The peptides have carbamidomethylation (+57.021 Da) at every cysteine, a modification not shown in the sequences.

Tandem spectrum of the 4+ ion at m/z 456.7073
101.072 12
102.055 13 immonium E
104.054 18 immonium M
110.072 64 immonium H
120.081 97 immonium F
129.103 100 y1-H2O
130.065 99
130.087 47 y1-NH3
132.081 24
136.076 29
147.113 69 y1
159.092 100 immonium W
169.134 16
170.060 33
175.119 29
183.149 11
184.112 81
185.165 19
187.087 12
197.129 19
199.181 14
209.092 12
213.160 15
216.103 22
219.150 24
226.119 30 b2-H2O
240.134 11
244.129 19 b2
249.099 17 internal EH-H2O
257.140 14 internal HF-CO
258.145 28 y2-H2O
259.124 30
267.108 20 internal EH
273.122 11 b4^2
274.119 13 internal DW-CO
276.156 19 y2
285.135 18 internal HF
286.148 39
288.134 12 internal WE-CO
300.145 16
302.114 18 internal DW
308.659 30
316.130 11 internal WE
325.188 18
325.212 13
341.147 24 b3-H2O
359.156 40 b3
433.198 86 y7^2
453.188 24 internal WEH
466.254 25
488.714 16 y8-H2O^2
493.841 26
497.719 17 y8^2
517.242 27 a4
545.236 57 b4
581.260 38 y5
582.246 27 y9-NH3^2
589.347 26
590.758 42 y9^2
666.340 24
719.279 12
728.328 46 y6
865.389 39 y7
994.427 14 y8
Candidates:
#1 DKDWVWEHFSSMEK (99%)
Mass error: +0.9 ppm; Protein: Toll-like receptor 3 (TLR3, O15455); Location: 766-779; Neutral mass: 1822.800 Da

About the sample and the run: Organism of origin: Homo sapiens. Sample conditions: material: kidney tissue; method: LC-MS/MS, Q Exactive HF. Proteins were proteolysed with trypsin. Fragmentation by HCD.